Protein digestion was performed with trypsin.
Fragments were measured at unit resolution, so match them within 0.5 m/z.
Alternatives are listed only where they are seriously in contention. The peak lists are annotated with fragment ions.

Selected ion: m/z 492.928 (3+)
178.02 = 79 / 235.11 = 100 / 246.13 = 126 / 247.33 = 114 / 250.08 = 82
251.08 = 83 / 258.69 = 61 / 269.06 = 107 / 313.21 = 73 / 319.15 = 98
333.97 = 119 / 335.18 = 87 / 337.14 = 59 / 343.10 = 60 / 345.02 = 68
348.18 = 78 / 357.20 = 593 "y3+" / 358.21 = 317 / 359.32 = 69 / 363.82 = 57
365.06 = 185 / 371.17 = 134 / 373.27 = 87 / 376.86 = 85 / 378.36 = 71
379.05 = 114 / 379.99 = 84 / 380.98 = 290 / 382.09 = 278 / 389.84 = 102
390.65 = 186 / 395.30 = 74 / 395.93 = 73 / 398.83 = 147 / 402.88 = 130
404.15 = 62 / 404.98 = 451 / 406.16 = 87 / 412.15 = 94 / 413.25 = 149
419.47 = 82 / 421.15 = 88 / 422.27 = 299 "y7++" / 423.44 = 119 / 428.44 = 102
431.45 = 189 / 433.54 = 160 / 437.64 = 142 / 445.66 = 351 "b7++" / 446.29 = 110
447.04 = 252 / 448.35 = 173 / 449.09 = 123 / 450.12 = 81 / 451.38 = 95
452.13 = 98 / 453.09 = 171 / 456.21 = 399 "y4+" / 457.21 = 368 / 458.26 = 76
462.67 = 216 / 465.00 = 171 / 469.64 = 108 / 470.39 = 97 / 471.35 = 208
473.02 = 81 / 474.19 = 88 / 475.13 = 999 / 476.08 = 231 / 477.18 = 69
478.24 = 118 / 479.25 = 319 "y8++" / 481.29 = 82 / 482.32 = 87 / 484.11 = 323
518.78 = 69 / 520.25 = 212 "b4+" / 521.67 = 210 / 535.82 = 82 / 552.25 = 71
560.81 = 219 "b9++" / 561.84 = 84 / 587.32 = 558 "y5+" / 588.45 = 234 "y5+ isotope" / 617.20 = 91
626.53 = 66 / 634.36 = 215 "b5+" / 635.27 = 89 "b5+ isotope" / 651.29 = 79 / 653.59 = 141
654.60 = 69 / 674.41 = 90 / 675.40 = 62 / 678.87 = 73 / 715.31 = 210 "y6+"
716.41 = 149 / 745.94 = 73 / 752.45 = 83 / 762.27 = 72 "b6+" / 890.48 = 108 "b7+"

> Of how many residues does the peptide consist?
Its length is 12 residues.

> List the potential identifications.
LGYWNQQMVPIK (prob. 0.99)

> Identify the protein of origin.
Transcription elongation factor SPT5 (SUPT5H, O00267), residues 247 to 258.

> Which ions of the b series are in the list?
b4, b5, b6, b7 and b9.

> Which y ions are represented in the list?
y3, y4, y5, y6, y7 and y8.

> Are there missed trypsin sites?
Missed sites: 0.